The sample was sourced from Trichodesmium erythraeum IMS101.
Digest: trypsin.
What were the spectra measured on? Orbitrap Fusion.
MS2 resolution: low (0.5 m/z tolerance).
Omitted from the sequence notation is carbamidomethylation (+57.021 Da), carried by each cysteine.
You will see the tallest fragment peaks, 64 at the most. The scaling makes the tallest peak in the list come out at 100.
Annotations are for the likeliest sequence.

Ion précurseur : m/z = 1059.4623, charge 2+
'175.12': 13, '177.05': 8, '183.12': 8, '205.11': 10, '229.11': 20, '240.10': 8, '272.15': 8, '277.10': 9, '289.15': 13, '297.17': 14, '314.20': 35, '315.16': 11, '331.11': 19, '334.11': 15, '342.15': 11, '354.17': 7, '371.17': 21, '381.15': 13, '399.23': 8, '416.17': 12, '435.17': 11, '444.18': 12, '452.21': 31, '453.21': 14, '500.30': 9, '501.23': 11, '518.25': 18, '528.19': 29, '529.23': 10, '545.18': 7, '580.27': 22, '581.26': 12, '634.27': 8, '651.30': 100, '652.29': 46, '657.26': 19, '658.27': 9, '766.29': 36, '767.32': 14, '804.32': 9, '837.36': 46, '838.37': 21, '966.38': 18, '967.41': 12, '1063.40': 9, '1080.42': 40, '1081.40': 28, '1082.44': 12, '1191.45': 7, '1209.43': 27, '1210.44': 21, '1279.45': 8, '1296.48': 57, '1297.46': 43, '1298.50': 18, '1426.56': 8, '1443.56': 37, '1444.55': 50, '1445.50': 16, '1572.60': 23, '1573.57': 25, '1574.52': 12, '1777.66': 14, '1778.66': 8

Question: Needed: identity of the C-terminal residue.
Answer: Arginine, symbol R.

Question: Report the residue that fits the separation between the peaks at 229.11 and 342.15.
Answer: The two peaks differ by 113.04; this matches leucine or isoleucine (L/I), residue mass 113.08.

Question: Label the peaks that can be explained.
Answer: 175.12 -> y1 +R | 289.15 -> y2 +N | 452.21 -> y3 +Y | 580.27 -> y4 +Q | 651.30 -> y5 +A | 766.29 -> y6 +D | 837.36 -> y7 +A | 966.38 -> y8 +E | 1080.42 -> y9 +N | 1209.43 -> y10 +E | 1296.48 -> y11 +S | 1443.56 -> y12 +F | 1572.60 -> y13 +E | 229.11 -> b4 | 342.15 -> b5 +L | 399.23 -> b6 +G | 272.15 -> y2-NH3 | 435.17 -> y3-NH3 | 634.27 -> y5-NH3 | 1063.40 -> y9-NH3 | 1191.45 -> y10-H2O | 1279.45 -> y11-NH3 | 1426.56 -> y12-NH3 | 381.15 -> b6-H2O | 528.19 -> b7-H2O | 657.26 -> b8-H2O | 804.32 -> b9-H2O | 314.20 -> a5 | 371.17 -> a6 | 518.25 -> a7 | 529.23 -> b7-H2O iso1 | 652.29 -> y5 iso1 | 658.27 -> b8-H2O iso1 | 767.32 -> y6 iso1 | 838.37 -> y7 iso1 | 967.41 -> y8 iso1 | 1081.40 -> y9 iso1 | 1210.44 -> y10 iso1 | 1297.46 -> y11 iso1 | 1573.57 -> y13 iso1

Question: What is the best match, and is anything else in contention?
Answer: GGGGLGFEFSENEADAQYNR
Conf.: 99%

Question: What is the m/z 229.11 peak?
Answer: What appears at m/z 229.11 is b4, namely the first 4 residues (GGGG), charge 1+.

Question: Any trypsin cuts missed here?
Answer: None were missed.

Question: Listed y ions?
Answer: y1, y2, y3, y4, y5, y6, y7, y8, y9, y10, y11, y12 and y13.